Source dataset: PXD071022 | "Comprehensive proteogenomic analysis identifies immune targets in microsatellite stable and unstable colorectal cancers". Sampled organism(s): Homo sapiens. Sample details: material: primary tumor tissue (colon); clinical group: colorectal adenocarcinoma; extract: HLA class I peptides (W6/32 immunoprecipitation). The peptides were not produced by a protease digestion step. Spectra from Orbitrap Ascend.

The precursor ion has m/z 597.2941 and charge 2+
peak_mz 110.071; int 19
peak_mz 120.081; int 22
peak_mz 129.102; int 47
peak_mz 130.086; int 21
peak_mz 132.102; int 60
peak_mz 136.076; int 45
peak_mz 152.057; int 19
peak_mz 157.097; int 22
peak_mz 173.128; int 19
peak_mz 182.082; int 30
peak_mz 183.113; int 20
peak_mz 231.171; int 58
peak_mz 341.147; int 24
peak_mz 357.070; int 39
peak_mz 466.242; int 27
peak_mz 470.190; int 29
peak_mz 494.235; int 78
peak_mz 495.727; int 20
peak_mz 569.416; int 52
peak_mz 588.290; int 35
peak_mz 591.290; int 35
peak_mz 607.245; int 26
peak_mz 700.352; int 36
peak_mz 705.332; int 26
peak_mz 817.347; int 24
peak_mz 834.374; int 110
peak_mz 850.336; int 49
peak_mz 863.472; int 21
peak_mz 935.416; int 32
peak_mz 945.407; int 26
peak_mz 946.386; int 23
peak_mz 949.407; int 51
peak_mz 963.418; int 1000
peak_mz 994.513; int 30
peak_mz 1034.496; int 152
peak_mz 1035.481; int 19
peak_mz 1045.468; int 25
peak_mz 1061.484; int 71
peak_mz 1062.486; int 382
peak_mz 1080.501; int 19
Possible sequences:
* LNEHPGGEEVL - firm
Modified residues: none; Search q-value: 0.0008; Protein: Cytochrome b5 type B (CYB5B, O43169); Location: 56-66; Organism: Homo sapiens; Observed mass: 1192.574 Da; Order taken from the database: N2-H4
Assigned peaks:
peak_mz 110.071; int 19; id imm. H
peak_mz 120.081; int 22; id unassigned
peak_mz 129.102; int 47; id unassigned
peak_mz 130.086; int 21; id unassigned
peak_mz 132.102; int 60; id y1
peak_mz 136.076; int 45; id unassigned
peak_mz 152.057; int 19; id unassigned
peak_mz 157.097; int 22; id unassigned
peak_mz 173.128; int 19; id unassigned
peak_mz 182.082; int 30; id unassigned
peak_mz 183.113; int 20; id unassigned
peak_mz 231.171; int 58; id y2
peak_mz 341.147; int 24; id int. PGGE
peak_mz 357.070; int 39; id unassigned
peak_mz 466.242; int 27; id a4
peak_mz 470.190; int 29; id int. PGGEE
peak_mz 494.235; int 78; id b4
peak_mz 495.727; int 20; id unassigned
peak_mz 569.416; int 52; id unassigned
peak_mz 588.290; int 35; id precursor-H2O(2+)
peak_mz 591.290; int 35; id b5
peak_mz 607.245; int 26; id unassigned
peak_mz 700.352; int 36; id y7
peak_mz 705.332; int 26; id b7
peak_mz 817.347; int 24; id b8-NH3
peak_mz 834.374; int 110; id b8
peak_mz 850.336; int 49; id unassigned
peak_mz 863.472; int 21; id unassigned
peak_mz 935.416; int 32; id unassigned
peak_mz 945.407; int 26; id b9-H2O
peak_mz 946.386; int 23; id b9-NH3
peak_mz 949.407; int 51; id unassigned
peak_mz 963.418; int 1000; id b9
peak_mz 994.513; int 30; id unassigned
peak_mz 1034.496; int 152; id a10
peak_mz 1035.481; int 19; id unassigned
peak_mz 1045.468; int 25; id b10-NH3
peak_mz 1061.484; int 71; id unassigned
peak_mz 1062.486; int 382; id b10
peak_mz 1080.501; int 19; id y10